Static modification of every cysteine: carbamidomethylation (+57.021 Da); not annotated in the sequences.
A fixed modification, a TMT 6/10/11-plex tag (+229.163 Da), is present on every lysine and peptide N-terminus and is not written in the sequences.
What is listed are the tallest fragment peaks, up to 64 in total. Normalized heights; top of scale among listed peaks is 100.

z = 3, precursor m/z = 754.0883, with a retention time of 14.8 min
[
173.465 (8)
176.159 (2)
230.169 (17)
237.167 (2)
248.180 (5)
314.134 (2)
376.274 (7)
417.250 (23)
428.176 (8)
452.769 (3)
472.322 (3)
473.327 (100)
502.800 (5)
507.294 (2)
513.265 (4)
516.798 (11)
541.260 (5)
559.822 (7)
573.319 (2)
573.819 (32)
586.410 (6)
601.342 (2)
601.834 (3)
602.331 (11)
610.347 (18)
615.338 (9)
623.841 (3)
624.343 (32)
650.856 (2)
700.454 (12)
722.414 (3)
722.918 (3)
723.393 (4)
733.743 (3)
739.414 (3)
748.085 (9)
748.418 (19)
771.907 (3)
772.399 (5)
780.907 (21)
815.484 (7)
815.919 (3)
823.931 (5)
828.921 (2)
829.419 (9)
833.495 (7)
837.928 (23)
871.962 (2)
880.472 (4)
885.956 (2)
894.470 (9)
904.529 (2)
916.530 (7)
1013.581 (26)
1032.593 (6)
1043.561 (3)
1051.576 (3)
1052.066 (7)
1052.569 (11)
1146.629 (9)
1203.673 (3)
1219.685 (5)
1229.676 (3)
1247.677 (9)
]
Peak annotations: 376.274 is y1 +K, 473.327 is y2 +P, 237.167 is y2++, 586.410 is y3 +I, 700.454 is y4 +N, 815.484 is y5 +D, 916.530 is y6 +T, 1013.581 is y7 +P, 507.294 is y7++, 771.907 is y12++, 833.495 is b3 +MKD, 417.250 is b3++, 904.529 is b4 +A, 452.769 is b4++, 1032.593 is b5 +Q, 516.798 is b5++, 1146.629 is b6 +N, 573.819 is b6++, 1247.677 is b7 +T, 624.343 is b7++, 723.393 is b9++ +PT, 780.907 is b10++ +D, 837.928 is b11++ +N, 894.470 is b12++ +I, 1229.676 is b7-H2O, 615.338 is b7-H2O++, 772.399 is b10-NH3++, 828.921 is b11-H2O++, 829.419 is b11-NH3++, 885.956 is b12-NH3++, 1219.685 is a7, 748.085 is p-H2O+++, 748.418 is p-NH3+++, 314.134 is int. PTD, 428.176 is int. PTDN, 541.260 is int. PTDNI, 230.169 is cleaved tag
Peptide candidates:
#1 MKDAQNTPTDNIPK: 99%
PTMs: only the fixed ones
Precursor error: -3.1 ppm
Matched intensity: 78%
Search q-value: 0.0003

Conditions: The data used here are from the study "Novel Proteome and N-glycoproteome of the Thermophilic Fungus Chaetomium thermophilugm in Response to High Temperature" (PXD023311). The sample material stems from Thermochaetoides thermophila. The sample: strain: CGMCC 3.17990; material: mycelium; medium: CCM medium; time: 3 days growth; temperature: 30, 50 and 55 °C mixed in one TMT set; fraction: 4. The protease here was trypsin. Tandem mass spectra were obtained on Q Exactive Plus by means of HCD fragmentation.